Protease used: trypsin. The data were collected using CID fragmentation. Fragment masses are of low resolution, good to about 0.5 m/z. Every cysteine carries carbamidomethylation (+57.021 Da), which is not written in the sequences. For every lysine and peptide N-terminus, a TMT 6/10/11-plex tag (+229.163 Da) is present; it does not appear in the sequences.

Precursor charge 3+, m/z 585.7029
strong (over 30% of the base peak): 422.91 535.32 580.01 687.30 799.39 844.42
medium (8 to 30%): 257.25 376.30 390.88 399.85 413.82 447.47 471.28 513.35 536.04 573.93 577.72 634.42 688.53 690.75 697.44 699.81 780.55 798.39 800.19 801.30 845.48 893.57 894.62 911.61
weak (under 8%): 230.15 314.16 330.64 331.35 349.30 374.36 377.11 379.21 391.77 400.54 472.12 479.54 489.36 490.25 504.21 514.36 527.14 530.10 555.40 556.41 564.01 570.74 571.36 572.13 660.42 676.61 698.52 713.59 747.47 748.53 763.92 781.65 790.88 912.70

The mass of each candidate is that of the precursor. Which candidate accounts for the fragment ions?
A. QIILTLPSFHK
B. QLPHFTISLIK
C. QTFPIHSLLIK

QIILTLPSFHK, labeled A. How many b and y ions does each candidate match? 17 for A, 6 for B and 6 for C.

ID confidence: near certain, 99%
Interpreted peaks:
257.25: y2^2
330.64: y3^2
376.30: y1
377.11: y1 13C
390.88: b5-H2O^2
399.85: b5^2
413.82: y5-H2O^2
422.91: y5^2
447.47: b6-H2O^2
471.28: b2
472.12: b2 13C
513.35: y2
514.36: y2 13C
556.41: a3
580.01: precursor-H2O^3
660.42: y3
697.44: b4
698.52: b4 13C
699.81: y10^2
747.47: y4
748.53: y4 13C
780.55: b5-H2O
781.65: b5-H2O 13C
798.39: b5
844.42: y5
845.48: y5 13C
893.57: b6-H2O
894.62: b6-H2O 13C
911.61: b6
912.70: b6 13C